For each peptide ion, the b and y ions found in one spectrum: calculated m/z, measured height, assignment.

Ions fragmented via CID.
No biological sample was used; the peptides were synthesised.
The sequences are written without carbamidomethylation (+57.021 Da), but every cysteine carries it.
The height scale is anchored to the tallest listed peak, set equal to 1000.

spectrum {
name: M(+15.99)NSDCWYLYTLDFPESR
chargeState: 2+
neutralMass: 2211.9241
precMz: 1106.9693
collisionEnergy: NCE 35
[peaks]
(464.145,40) [b4]
(488.246,560) [y4]
(624.175,30) [b5]
(635.315,640) [y5]
(702.346,10) [y11(2+)]
(750.342,610) [y6]
(810.255,70) [b6]
(863.426,370) [y7]
(964.473,1000) [y8]
(973.318,140) [b7]
(1033.452,10) [y16(2+)]
(1086.402,240) [b8]
(1127.537,770) [y9]
(1240.621,480) [y10]
(1249.465,300) [b9]
(1350.513,120) [b10]
(1403.684,330) [y11]
(1463.597,130) [b11]
(1578.624,240) [b12]
(1589.763,80) [y12]
(1725.692,200) [b13]
(1749.794,70) [y13]
(1864.821,40) [y14]
(1951.788,40) [b15]
}

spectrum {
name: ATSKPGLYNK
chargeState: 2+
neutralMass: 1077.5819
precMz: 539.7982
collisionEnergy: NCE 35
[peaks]
(173.092,30) [b2]
(243.140,20) [b5(2+)]
(260.124,30) [b3]
(261.156,70) [y2]
(328.192,10) [b7(2+)]
(346.192,10) [y6(2+)]
(388.219,30) [b4]
(410.240,70) [y7(2+)]
(424.219,80) [y3]
(453.756,230) [y8(2+)]
(466.745,50) [b9(2+)]
(485.272,20) [b5]
(504.280,140) [y9(2+)]
(594.325,40) [y5]
(655.377,60) [b7]
(691.377,1000) [y6]
(818.441,80) [b8]
(819.472,100) [y7]
(906.504,160) [y8]
(932.484,120) [b9]
}

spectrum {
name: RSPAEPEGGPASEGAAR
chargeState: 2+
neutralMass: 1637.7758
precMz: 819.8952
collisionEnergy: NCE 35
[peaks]
(244.140,20) [b2]
(317.193,10) [y3]
(341.193,20) [b3]
(374.215,270) [y4]
(412.230,110) [b4]
(503.257,30) [y5]
(525.254,40) [b11(2+)]
(541.273,700) [b5]
(549.762,40) [y12(2+)]
(590.289,70) [y6]
(633.291,20) [b13(2+)]
(638.326,20) [b6]
(661.326,30) [y7]
(697.321,40) [b15(2+)]
(698.329,40) [y15(2+)]
(732.839,30) [b16(2+)]
(741.845,40) [y16(2+)]
(758.379,80) [y8]
(767.368,450) [b7]
(815.401,20) [y9]
(872.422,580) [y10]
(881.411,70) [b9]
(1001.465,20) [y11]
(1049.501,100) [b11]
(1098.517,1000) [y12]
(1136.533,40) [b12]
(1227.560,30) [y13]
(1265.576,230) [b13]
(1298.597,10) [y14]
(1322.597,30) [b14]
(1393.634,20) [b15]
(1395.650,180) [y15]
(1464.671,150) [b16]
(1482.682,120) [y16]
}

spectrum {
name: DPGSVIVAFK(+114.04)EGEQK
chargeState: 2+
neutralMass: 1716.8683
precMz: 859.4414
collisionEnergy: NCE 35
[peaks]
(275.171,30) [y2]
(357.140,40) [b4]
(404.214,30) [y3]
(456.209,100) [b5]
(461.235,150) [y4]
(525.764,20) [y8(2+)]
(569.293,300) [b6]
(575.299,10) [y9(2+)]
(590.278,240) [y5]
(631.841,30) [y10(2+)]
(668.361,430) [b7]
(681.375,40) [y11(2+)]
(722.359,10) [b13(2+)]
(724.891,60) [y12(2+)]
(739.398,400) [b8]
(753.402,200) [y13(2+)]
(786.389,30) [b14(2+)]
(801.928,1000) [y14(2+)]
(832.416,380) [y6]
(886.467,220) [b9]
(979.484,530) [y7]
(1050.521,800) [y8]
(1128.605,130) [b10]
(1149.590,580) [y9]
(1257.647,100) [b11]
(1262.674,400) [y10]
(1314.669,60) [b12]
(1361.742,80) [y11]
(1443.711,80) [b13]
(1448.774,10) [y12]
(1505.796,10) [y13]
(1571.770,40) [b14]
}

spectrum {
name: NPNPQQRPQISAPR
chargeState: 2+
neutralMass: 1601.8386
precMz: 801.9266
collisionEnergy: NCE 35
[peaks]
(272.172,62) [y2]
(326.146,94) [b3]
(343.209,94) [y3]
(430.241,156) [y4]
(462.772,62) [y8(2+)]
(526.802,94) [y9(2+)]
(543.325,125) [y5]
(551.257,31) [b5]
(587.310,62) [b10(2+)]
(590.831,31) [y10(2+)]
(630.826,250) [b11(2+)]
(639.357,438) [y11(2+)]
(666.344,62) [b12(2+)]
(671.383,94) [y6]
(679.316,125) [b6]
(696.379,469) [y12(2+)]
(714.871,62) [b13(2+)]
(744.905,375) [y13(2+)]
(768.436,1000) [y7]
(835.417,219) [b7]
(924.537,62) [y8]
(1052.596,62) [y9]
(1060.528,62) [b9]
(1173.612,62) [b10]
(1260.644,531) [b11]
(1277.707,31) [y11]
(1331.682,312) [b12]
(1428.734,94) [b13]
}

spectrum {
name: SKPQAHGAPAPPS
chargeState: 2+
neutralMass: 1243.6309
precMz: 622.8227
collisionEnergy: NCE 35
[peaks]
(203.103,90) [y2]
(216.134,50) [b2]
(300.155,800) [y3]
(371.193,20) [y4]
(441.246,10) [b4]
(466.733,20) [y10(2+)]
(468.245,150) [y5]
(473.249,50) [b10(2+)]
(512.283,50) [b5]
(515.259,360) [y11(2+)]
(521.775,390) [b11(2+)]
(539.282,30) [y6]
(570.301,160) [b12(2+)]
(579.307,70) [y12(2+)]
(596.304,110) [y7]
(649.342,120) [b6]
(706.363,20) [b7]
(733.363,90) [y8]
(777.400,330) [b8]
(804.400,30) [y9]
(874.453,30) [b9]
(932.458,10) [y10]
(945.490,1000) [b10]
(1029.511,440) [y11]
(1042.543,20) [b11]
}

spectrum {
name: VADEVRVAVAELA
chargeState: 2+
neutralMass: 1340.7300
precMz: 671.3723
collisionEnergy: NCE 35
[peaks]
(203.139,20) [y2]
(286.140,30) [b3]
(332.182,20) [y3]
(385.214,20) [b7(2+)]
(403.219,50) [y4]
(414.751,10) [y8(2+)]
(470.267,100) [b9(2+)]
(502.287,60) [y5]
(505.785,90) [b10(2+)]
(514.251,50) [b5]
(528.806,20) [y10(2+)]
(570.306,920) [b11(2+)]
(573.324,20) [y6]
(586.320,30) [y11(2+)]
(621.838,50) [y12(2+)]
(626.848,1000) [b12(2+)]
(769.420,30) [b7]
(828.494,30) [y8]
(840.457,110) [b8]
(939.526,200) [b9]
(1010.563,160) [b10]
(1139.605,140) [b11]
}

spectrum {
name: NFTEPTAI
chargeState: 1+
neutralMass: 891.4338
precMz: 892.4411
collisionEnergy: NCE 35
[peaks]
(262.119,20) [b2]
(304.187,10) [y3]
(363.166,20) [b3]
(401.239,1000) [y4]
(492.209,70) [b4]
(530.282,80) [y5]
(631.330,100) [y6]
(690.309,80) [b6]
(761.346,590) [b7]
(778.398,20) [y7]
}

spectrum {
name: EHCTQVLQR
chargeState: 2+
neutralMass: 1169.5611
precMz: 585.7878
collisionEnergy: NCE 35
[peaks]
(175.119,70) [y1]
(267.109,250) [b2]
(303.178,230) [y2]
(416.262,420) [y3]
(427.139,130) [b3]
(452.737,30) [y7(2+)]
(515.330,280) [y4]
(521.267,220) [y8(2+)]
(528.187,30) [b4]
(643.389,220) [y5]
(656.246,40) [b5]
(744.436,420) [y6]
(755.314,80) [b6]
(868.398,70) [b7]
(904.467,1000) [y7]
(996.457,70) [b8]
}

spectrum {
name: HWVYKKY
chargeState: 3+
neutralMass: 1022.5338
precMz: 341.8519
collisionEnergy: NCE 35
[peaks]
(155.592,14) [y2(2+)]
(182.081,351) [y1]
(212.111,27) [b3(2+)]
(219.639,41) [y3(2+)]
(293.642,95) [b4(2+)]
(301.171,149) [y4(2+)]
(310.176,230) [y2]
(324.146,689) [b2]
(350.705,41) [y5(2+)]
(357.690,14) [b5(2+)]
(421.737,1000) [b6(2+)]
(423.214,662) [b3]
(438.271,446) [y3]
(443.745,500) [y6(2+)]
(586.277,135) [b4]
(601.334,162) [y4]
(700.403,14) [y5]
(714.372,149) [b5]
}